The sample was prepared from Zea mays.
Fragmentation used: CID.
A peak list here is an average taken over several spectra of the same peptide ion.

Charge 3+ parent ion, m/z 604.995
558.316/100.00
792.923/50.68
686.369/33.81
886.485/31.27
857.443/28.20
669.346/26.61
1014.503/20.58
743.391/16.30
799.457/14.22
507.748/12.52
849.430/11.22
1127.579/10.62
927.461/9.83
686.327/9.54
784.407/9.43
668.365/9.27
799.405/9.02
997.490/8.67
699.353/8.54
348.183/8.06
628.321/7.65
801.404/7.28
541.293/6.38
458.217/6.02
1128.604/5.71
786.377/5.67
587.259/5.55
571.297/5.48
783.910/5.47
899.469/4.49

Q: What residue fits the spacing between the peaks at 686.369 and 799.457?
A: The distance between the peaks is 113.088, which fits the residue mass of leucine or isoleucine (L/I), 113.084.

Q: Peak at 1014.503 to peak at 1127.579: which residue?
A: The residue mass of leucine or isoleucine (L/I) is 113.084, which matches the gap of 113.076.

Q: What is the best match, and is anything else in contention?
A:
- VEVDKDLQSLQPLSNK	almost certain, 99%

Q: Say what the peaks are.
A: 348.18 (y3), 458.22 (VDKD internal), 507.75 (b9^2), 541.29 (y5-17), 558.32 (y5), 571.30 (b5), 628.32 (b11^2), 668.37 (y6-18), 669.35 (y6-17), 686.33 (b6), 686.37 (y6), 743.39 (y13^2), 783.91 (y14-18^2), 784.41 (y14-17^2), 792.92 (y14^2), 799.41 (b7), 799.46 (y7), 857.44 (y15^2), 886.49 (y8), 899.47 (a8), 927.46 (b8), 1014.50 (b9), 1127.58 (b10)

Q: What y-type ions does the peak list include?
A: y3, y5, y6, y7, y8, y13, y14 and y15.

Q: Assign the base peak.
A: m/z 558.316 is assigned as y5, that is, the last 5 residues (PLSNK), charge 1+.

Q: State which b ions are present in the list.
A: b5, b6, b7, b8, b9, b10 and b11.

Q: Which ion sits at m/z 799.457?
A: The identity of the m/z 799.457 peak is y7: the last 7 residues (LQPLSNK), charge 1+.